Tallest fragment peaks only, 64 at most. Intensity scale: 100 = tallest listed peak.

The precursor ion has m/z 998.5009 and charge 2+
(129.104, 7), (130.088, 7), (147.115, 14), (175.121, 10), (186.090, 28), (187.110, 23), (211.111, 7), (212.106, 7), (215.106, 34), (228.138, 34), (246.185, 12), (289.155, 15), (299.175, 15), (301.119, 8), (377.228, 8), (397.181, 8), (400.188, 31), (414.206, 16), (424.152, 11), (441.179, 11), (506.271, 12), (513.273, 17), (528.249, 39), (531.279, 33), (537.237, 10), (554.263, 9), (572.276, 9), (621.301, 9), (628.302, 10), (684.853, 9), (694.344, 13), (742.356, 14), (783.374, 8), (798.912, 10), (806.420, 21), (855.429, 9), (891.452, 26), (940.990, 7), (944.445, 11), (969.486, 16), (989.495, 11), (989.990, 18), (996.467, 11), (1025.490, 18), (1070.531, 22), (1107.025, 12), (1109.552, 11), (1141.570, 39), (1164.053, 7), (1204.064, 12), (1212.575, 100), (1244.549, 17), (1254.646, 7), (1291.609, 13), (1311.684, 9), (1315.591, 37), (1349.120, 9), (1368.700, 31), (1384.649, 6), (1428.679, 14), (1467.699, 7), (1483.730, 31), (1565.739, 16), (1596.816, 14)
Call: DVGQLDGGIATYGKDEMVK
How sure: very high
Chemical formula: C85H138N22O31S
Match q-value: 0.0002
Protein's organism: Brochothrix thermosphacta
Order not fixed by the main ion series: G3-Q4, G13-K14
Peak assignments: y1-H2O = 129.104, y1-NH3 = 130.088, y1 = 147.115, int. GQ = 186.090, a2 = 187.110, b2 = 215.106, int. GGI = 228.138, y2 = 246.185, int. GQL = 299.175, y3 = 377.228, b4 = 400.188, int. GQLD = 414.206, y4 = 506.271, b5 = 513.273, y5 = 621.301, b6 = 628.302, y13(2+) = 684.853, y15(2+) = 798.912, y7 = 806.420, b9 = 855.429, y17(2+) = 891.452, y18(2+) = 940.990, y8 = 969.486, parent-H2O(2+) = 989.495, parent-NH3(2+) = 989.990, y9 = 1070.531, y10 = 1141.570, y11 = 1254.646, y12 = 1311.684, y13 = 1368.700, y14 = 1483.730, y15 = 1596.816

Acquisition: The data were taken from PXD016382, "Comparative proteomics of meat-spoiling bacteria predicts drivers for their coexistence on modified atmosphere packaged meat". Sample details: material: bacterial cells; medium: meat simulation medium; time: exponential growth phase. Digested with trypsin. The instrument was Q Exactive HF-X, and the fragmentation method was HCD.